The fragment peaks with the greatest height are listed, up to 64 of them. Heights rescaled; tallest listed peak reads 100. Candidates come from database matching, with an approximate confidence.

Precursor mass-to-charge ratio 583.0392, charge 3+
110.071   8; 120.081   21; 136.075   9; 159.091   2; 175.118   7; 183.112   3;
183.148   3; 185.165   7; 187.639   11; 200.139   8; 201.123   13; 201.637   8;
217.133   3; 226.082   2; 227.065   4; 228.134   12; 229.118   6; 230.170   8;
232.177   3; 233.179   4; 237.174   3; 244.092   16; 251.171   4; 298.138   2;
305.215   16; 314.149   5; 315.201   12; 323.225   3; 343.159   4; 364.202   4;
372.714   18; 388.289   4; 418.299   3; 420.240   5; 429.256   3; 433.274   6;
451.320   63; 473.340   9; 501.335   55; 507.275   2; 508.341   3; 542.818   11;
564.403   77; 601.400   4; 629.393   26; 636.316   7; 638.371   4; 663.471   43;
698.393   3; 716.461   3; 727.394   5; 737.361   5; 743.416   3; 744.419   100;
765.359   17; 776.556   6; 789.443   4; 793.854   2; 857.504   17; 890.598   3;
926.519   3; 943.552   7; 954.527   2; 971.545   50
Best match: [+304.2071]-PVQDLNIVLK[+304.2071] (0.99)
Chemical formula: C68[13C]14H141N15[15N]4O21; Calculated monoisotopic mass: 1746.0901 Da; Error: +3.3 ppm; Backbone bonds with an ion: 8 of 9; Protein: Pseudouridylate synthase RPUSD2 (RPUSD2, Q8IZ73); Protein positions: 193-202; Taxon: Homo sapiens; Measured neutral mass: 1746.096 Da; Residues whose order the peaks leave open: P1-V2
Ion assignments: [(744.42, "b(4)"), (564.40, "y(2)"), (451.32, "y(1)"), (501.34, "b(2)"), (971.55, "b(6)"), (663.47, "y(3)"), (629.39, "b(3)"), (857.50, "b(5)"), (305.22, "intact tag"), (244.09, "int QD"), (201.12, "int DL-CO"), (228.13, "int VQ"), (473.34, "a(2)"), (200.14, "int VQ-CO"), (943.55, "a(6)"), (776.56, "y(4)"), (229.12, "int DL"), (727.39, "b(4)-NH3"), (343.16, "int VQD"), (601.40, "a(3)"), (890.60, "y(5)"), (954.53, "b(6)-NH3")]

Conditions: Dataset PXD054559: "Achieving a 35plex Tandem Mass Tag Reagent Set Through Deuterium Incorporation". The sample under study is from Homo sapiens. The sample: material: cells. Digestion enzyme: trypsin. Dissociation method: HCD.